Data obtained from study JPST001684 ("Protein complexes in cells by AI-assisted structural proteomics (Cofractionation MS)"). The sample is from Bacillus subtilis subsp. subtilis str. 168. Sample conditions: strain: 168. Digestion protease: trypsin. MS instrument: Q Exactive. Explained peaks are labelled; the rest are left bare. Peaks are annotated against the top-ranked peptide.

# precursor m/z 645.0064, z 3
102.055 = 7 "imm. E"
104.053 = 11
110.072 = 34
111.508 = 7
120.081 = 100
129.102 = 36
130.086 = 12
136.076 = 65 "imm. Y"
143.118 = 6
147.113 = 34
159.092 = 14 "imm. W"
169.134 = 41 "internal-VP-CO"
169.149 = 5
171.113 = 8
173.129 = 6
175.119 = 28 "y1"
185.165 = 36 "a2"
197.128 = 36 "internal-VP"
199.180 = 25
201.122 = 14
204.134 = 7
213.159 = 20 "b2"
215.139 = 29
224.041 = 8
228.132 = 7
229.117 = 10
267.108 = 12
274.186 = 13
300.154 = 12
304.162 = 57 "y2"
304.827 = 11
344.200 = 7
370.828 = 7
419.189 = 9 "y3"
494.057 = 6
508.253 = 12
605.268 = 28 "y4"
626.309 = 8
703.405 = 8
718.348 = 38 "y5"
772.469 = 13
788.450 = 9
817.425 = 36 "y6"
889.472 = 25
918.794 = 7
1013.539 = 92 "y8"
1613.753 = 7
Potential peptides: {"VLETTYNVPVVLWDER": "99%"}
Formula: C89H137N21O27 | Error: -1.0 ppm | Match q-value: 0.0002 | Protein: Putative pre-16S rRNA nuclease (yrrK, O34634) | Precursor neutral mass: 1931.997 Da | Order not fixed by the main ion series: V1-L2, E3-V8, P9-V10